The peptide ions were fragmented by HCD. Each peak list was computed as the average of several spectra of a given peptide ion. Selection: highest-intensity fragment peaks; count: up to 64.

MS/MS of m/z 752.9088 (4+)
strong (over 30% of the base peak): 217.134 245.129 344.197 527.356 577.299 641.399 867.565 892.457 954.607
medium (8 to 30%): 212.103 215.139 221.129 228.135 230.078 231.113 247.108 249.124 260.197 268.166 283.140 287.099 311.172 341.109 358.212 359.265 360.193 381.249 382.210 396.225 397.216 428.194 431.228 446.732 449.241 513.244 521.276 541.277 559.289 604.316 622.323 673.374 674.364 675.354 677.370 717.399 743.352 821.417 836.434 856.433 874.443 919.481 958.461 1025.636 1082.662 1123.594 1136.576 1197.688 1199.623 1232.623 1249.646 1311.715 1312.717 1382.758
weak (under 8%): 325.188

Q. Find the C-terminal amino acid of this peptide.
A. K (lysine).

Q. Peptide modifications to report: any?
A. No, there is none to report.

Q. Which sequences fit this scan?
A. FTLSQPFAPFLYTLANDGASIINPAVLK [confident, 99%]

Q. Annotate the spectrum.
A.
527.36 y5
641.40 y6
954.61 y9
892.46 b8
245.13 int. PF
867.57 y8
217.13 int. PF-CO
577.30 b5
344.20 b3-H2O
260.20 y2
358.21 int. PFL
559.29 b5-H2O
874.44 b8-H2O
268.17 int. PAV
1082.66 y11
231.11 b2-H2O
382.21 int. NPAV
1136.58 b10
249.12 b2
230.08 int. ND
215.14 int. TL
228.14 int. IN
283.14 int. NPA
673.37 int. PFAPFL
1249.65 b11
1197.69 y12
449.24 b4
221.13 a2
396.23 int. INPA
359.27 y3
381.25 int. PAVL
212.10 int. NP
1382.76 y14
1025.64 y10
1312.72 y13 iso1
821.42 b7
287.10 int. NDG
1232.62 b11-NH3
1311.72 y13
431.23 b4-H2O
521.28 int. PFLY
622.32 int. PFLYT
325.19 int. INP

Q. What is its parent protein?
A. Probable D,D-dipeptide-binding periplasmic protein DdpA (ddpA, P76128), residues 150 to 177.

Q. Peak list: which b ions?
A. b2, b4, b5, b7, b8, b10 and b11.

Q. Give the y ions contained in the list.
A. y2, y3, y5, y6, y8, y9, y10, y11, y12, y13 and y14.